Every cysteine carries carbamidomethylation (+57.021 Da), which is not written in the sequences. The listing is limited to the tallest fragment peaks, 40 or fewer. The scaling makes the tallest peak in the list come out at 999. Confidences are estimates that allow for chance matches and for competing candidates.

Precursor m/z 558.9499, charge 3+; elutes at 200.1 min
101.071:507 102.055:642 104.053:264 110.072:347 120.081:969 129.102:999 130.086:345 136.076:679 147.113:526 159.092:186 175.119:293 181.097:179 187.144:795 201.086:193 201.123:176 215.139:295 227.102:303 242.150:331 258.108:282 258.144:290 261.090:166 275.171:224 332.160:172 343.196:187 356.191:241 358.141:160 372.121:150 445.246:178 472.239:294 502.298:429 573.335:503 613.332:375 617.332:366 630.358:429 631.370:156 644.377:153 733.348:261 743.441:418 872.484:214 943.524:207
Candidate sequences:
1. TLQEMEAELQNLQK, probability 99%
Formula: C70H119N19O26S
Monoisotopic mass: 1673.8294 Da
Precursor mass error: -0.9 ppm
Share of listed intensity explained: 55%
Backbone bonds with an ion: 10 of 13
Taxon: Homo sapiens
Stretches of unproven order: T1-L2, M5-E6, N11-L12
Fragment assignments:
y1-H2O 129.102
a2 187.144
Imm-E 102.055
y1 147.113
Imm-Q 101.071
y4 502.298
y5 630.358
y6 743.441
y5-NH3 613.332
y1-NH3 130.086
b2 215.139
b4 472.239
y2-NH3 258.144
Imm-M 104.053
int(LQN) 356.191
y2 275.171
y7 872.484
y8 943.524
b3 343.196

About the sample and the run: The sample is from Homo sapiens. Sample conditions: material: ejaculated spermatozoa. The digestion used trypsin. Peptides were fragmented with HCD.